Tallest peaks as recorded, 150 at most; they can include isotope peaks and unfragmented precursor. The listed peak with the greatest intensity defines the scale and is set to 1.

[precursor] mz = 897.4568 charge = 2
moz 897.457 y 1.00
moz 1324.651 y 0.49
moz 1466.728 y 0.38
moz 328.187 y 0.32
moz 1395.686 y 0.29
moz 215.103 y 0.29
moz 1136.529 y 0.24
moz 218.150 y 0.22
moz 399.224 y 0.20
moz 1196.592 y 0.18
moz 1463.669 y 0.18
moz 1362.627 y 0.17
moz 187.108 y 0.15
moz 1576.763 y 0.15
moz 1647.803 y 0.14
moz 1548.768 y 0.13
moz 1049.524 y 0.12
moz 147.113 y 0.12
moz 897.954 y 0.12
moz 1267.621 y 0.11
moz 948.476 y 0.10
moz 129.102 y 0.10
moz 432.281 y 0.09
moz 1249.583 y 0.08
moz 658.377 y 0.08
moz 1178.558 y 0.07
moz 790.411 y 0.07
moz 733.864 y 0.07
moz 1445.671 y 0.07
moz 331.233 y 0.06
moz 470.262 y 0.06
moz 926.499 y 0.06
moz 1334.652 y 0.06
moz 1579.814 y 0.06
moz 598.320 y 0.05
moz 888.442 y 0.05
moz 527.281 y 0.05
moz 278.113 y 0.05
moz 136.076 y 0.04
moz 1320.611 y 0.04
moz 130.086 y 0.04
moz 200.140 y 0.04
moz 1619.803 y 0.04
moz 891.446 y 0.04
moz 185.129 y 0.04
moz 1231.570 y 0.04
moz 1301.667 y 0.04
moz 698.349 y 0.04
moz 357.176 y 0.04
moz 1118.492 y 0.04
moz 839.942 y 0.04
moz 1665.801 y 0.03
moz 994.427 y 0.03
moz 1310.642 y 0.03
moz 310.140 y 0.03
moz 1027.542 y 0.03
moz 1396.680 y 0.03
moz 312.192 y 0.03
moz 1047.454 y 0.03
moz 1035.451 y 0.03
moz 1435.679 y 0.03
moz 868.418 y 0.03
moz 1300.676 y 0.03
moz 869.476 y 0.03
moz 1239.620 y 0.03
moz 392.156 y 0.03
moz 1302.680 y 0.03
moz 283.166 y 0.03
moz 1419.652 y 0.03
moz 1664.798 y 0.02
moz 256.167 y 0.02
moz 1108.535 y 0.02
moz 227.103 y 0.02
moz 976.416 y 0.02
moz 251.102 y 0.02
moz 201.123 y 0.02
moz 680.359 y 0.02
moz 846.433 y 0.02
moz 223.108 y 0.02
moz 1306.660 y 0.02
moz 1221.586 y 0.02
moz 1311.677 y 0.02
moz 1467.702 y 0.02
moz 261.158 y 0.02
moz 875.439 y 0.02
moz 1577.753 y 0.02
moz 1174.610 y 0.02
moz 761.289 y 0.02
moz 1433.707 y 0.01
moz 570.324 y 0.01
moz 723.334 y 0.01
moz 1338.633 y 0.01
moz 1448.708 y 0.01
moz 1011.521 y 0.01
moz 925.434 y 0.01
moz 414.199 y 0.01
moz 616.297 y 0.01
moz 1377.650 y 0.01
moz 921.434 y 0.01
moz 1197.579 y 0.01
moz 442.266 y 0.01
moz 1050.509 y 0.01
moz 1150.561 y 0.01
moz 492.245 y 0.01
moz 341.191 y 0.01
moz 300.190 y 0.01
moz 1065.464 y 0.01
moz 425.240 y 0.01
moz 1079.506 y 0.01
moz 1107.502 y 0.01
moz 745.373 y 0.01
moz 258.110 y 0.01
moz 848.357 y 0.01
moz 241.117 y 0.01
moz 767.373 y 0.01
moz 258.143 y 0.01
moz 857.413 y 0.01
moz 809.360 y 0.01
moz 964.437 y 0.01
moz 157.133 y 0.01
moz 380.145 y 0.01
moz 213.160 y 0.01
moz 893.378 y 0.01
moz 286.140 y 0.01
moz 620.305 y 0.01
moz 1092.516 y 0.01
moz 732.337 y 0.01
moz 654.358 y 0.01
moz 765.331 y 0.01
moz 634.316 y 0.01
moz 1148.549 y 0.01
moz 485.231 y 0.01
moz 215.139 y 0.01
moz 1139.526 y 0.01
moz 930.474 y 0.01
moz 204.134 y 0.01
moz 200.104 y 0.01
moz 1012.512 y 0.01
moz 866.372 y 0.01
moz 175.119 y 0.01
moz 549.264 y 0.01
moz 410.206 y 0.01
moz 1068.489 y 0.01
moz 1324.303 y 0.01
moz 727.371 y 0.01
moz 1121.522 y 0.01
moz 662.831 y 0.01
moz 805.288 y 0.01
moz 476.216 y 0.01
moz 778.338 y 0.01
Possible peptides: unidentified

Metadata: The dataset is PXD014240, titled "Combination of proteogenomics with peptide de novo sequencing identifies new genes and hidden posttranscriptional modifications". The origin of the sample is Sordaria macrospora. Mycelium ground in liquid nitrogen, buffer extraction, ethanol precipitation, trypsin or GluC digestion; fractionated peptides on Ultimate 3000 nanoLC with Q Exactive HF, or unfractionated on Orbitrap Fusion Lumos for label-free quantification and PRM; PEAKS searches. The sample: strain: R19027 (wild type); genotype: wild type; genome: PRJNA391581; material: mycelium; time: 7 days; medium: BMM liquid medium; method: trypsin digestion, pH 8. Peptides were produced with trypsin as the protease.